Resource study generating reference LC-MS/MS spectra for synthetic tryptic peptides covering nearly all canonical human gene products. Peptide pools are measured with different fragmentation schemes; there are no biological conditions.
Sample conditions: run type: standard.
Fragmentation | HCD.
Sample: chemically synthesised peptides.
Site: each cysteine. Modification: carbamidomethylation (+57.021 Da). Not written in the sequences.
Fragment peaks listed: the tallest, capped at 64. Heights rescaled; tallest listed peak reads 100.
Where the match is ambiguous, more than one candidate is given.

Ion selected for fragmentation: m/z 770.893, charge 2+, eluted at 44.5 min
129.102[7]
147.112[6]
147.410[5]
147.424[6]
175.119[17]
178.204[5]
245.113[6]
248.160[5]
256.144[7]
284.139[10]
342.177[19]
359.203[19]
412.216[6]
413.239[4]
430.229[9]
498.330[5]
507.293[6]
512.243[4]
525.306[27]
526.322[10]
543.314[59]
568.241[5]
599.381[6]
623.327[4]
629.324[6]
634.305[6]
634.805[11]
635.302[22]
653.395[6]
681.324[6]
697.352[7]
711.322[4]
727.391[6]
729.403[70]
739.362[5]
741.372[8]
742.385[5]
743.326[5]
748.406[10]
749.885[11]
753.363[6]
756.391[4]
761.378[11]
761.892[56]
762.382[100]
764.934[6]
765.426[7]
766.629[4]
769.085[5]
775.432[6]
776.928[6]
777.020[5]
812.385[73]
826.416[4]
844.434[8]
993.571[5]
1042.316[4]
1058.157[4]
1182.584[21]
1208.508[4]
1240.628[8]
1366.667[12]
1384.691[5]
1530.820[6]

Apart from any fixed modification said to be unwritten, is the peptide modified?
No modification to report.

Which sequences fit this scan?
PWWARDWALPSR [near certain, 99%]

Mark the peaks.
ion	m/z
p-NH3++	762.382
b6	812.385
y6	729.403
p-H2O++	761.892
b9	1182.584
y3-NH3	342.177
y3	359.203
y1	175.119
b11	1366.667
b2	284.139
y10-NH3	1240.628
y7	844.434
b5	697.352
a2	256.144
y10++	629.324
y7-H2O	826.416

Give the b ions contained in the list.
b2, b5, b6, b9 and b11.

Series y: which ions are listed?
y1, y3, y6, y7 and y10.